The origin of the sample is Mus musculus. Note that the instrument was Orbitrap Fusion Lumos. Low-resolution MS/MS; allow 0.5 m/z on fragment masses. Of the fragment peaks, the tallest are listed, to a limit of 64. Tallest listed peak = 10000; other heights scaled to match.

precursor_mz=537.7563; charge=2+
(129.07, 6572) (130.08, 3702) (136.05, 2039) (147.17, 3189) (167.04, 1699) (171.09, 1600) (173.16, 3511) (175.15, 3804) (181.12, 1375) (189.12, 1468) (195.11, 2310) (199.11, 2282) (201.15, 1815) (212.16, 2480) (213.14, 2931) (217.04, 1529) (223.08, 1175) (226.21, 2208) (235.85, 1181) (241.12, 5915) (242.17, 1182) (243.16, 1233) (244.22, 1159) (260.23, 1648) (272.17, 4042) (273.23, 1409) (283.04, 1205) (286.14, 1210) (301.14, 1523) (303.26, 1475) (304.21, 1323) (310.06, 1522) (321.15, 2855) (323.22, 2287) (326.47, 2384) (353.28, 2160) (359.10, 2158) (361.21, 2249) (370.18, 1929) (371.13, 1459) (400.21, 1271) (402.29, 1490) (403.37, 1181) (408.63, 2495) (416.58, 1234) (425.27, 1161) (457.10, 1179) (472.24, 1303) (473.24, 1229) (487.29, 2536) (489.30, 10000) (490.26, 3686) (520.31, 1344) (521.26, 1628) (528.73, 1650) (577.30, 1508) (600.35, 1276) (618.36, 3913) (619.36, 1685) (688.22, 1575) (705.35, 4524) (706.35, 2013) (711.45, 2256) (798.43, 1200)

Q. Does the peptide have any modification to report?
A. Yes. Present: cyclisation to pyroglutamate on the N-terminus.

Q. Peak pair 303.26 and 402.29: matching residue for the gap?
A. The peaks are 99.03 apart, matching valine (V) with residue mass 99.07.

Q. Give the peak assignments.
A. y1-H2O 129.07 | y1 147.17 | a2 213.14 | b2-H2O 223.08 | b2 241.12 | y2-NH3 286.14 | y2 303.26 | b3 370.18 | y3 402.29 | b4 457.10 | y4-NH3 472.24 | y4 489.30 | y4 M+1 490.26 | prec-H2O²⁺ 528.73 | y5-H2O 600.35 | y5 618.36 | y5 M+1 619.36 | y6 705.35 | y6 M+1 706.35

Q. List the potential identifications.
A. {"[-17.0265]-QEESESVRK": "99%"}